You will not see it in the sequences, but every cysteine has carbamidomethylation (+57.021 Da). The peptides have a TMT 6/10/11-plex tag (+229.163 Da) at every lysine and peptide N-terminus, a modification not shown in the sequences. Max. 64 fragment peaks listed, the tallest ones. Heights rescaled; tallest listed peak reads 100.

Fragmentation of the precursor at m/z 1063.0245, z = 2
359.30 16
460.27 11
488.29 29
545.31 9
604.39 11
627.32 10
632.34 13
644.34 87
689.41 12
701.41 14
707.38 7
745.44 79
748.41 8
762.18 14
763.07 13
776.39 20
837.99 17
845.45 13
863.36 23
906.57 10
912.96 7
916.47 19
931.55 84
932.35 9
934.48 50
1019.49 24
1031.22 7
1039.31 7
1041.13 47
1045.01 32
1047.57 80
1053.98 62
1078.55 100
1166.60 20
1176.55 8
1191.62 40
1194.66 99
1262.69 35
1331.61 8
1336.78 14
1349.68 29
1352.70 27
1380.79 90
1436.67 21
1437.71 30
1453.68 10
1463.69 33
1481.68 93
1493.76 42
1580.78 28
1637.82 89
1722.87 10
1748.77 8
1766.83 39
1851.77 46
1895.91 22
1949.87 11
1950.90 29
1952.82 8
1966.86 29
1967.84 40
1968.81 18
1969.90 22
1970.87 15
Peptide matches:
  EEGSGSSALFWTPSGEVR	99%
Modifications: only the fixed ones | Elemental formula: C90[13C]4H142N23[15N]O32 | Monoisotopic mass: 2124.0327 Da | Precursor error: +0.8 ppm | Matched intensity: 79% | Bonds covered: 15 of 17 | Protein: Oxysterol-binding protein-related protein 5 (OSBPL5, Q9H0X9) | Organism: Homo sapiens | Precursor neutral mass: 2124.034 Da
Assigned peaks:
mz,ion
359.30,b1
460.27,y4 or a2
488.29,b2
545.31,b3
604.39,a4
627.32,y6-NH3
632.34,b4
644.34,y6
689.41,b5
745.44,y7
748.41,a6
776.39,b6
845.45,b7-H2O
863.36,b7
906.57,a8
916.47,b8-H2O
931.55,y8
932.35,y8+i
934.48,b8
1047.57,b9
1053.98,precursor-H2O(2+)
1078.55,y9
1166.60,a10
1176.55,b10-H2O
1191.62,y10
1194.66,b10
1262.69,y11
1331.61,y12-H2O
1349.68,y12
1352.70,a11
1380.79,b11
1436.67,y13
1463.69,b12-H2O
1481.68,b12
1493.76,y14
1580.78,y15
1637.82,y16
1722.87,b15
1748.77,y17-H2O
1766.83,y17
1851.77,b16
1950.90,b17

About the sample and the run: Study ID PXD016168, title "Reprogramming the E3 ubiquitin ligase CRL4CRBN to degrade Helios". organism=Homo sapiens. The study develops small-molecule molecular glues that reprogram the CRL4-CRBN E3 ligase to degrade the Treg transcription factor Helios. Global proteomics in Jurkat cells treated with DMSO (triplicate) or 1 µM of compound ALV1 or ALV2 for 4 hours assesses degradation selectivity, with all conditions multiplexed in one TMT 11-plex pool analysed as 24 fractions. Conditions of this sample: run type: fraction series; strain: Jurkat; material: cells; health: T-cell acute lymphoblastic leukemia cell line; time: 4 hours; tmt channels: vehicle (DMSO) x3, ALV1 1 µM, ALV2 1 µM; fraction: 7. Protein cleavage by trypsin. Setup: Orbitrap Fusion Lumos, CID. Fragments were measured at unit resolution, so match them within 0.5 m/z.